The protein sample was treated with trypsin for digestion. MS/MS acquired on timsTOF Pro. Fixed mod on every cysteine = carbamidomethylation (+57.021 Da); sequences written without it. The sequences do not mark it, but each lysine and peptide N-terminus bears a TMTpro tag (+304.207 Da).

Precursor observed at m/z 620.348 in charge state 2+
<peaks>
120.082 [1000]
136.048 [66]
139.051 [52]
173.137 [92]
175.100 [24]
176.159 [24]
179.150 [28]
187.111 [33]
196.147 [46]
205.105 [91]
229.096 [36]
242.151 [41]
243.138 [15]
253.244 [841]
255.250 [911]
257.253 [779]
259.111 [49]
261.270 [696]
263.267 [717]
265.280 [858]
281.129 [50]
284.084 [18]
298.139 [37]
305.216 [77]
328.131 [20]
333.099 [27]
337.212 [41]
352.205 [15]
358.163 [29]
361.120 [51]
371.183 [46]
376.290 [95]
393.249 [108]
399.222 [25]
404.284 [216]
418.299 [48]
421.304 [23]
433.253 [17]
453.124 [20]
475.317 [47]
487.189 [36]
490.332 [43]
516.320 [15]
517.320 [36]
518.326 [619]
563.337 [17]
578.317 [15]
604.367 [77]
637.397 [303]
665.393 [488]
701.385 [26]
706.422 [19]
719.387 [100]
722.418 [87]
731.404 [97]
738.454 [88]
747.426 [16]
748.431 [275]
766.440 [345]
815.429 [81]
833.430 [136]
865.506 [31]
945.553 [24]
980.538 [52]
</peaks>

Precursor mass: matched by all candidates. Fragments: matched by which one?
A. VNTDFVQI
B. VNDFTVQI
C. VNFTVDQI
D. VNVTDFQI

Choice C (VNFTVDQI).

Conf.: 0.95
Marked peaks: 120.082 [imm(F)] | 242.151 [y2-H2O] | 305.216 [tag ion] | 358.163 [y3-NH3] | 376.290 [a1] | 404.284 [b1] | 490.332 [a2] | 518.326 [b2] | 637.397 [a3] | 665.393 [b3] | 748.431 [b4-H2O] | 766.440 [b4] | 865.506 [b5] | 980.538 [b6]